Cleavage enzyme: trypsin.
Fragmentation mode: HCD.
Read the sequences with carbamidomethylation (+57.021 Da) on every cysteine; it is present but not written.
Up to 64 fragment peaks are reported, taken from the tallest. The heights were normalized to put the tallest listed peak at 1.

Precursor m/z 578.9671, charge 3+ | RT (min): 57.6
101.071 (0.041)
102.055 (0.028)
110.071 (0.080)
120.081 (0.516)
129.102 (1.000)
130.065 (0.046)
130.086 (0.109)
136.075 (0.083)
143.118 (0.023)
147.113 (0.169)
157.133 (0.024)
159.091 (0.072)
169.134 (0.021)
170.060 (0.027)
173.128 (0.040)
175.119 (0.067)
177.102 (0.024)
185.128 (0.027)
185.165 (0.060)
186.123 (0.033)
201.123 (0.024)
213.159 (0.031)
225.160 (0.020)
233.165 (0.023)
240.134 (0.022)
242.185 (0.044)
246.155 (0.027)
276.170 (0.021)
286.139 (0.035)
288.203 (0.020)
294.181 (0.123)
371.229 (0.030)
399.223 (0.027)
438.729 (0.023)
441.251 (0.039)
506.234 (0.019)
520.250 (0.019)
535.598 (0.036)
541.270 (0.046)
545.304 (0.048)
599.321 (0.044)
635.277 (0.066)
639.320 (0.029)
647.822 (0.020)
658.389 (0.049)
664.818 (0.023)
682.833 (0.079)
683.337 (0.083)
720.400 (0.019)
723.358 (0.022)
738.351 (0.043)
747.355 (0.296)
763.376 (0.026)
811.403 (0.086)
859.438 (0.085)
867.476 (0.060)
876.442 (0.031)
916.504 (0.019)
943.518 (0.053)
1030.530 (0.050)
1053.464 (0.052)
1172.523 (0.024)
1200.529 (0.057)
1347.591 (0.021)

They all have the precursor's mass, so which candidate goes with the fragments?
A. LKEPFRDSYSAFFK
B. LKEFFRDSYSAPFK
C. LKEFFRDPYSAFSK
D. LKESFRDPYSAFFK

Choose D, LKESFRDPYSAFFK. The counts of b and y ions that match are 10 for A, 7 for B, 6 for C and 14 for D.

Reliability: 99%
Identified fragments: 102.06: imm E | 120.08: imm F | 129.10: y1-H2O | 130.09: y1-NH3 | 136.08: imm Y | 147.11: y1 | 225.16: b2-NH3 | 242.19: b2 | 276.17: y2-H2O | 294.18: y2 | 371.23: b3 | 438.73: b7(2+) | 441.25: y3 | 506.23: int SFRD | 520.25: int ESFR | 541.27: y13(3+) | 599.32: y5 | 639.32: y10(2+) | 647.82: b11(2+) | 682.83: y11(2+) | 683.34: y11(2+) isotope | 738.35: y12-H2O(2+) | 747.36: y12(2+) | 811.40: y13(2+) | 859.44: y7 | 876.44: b7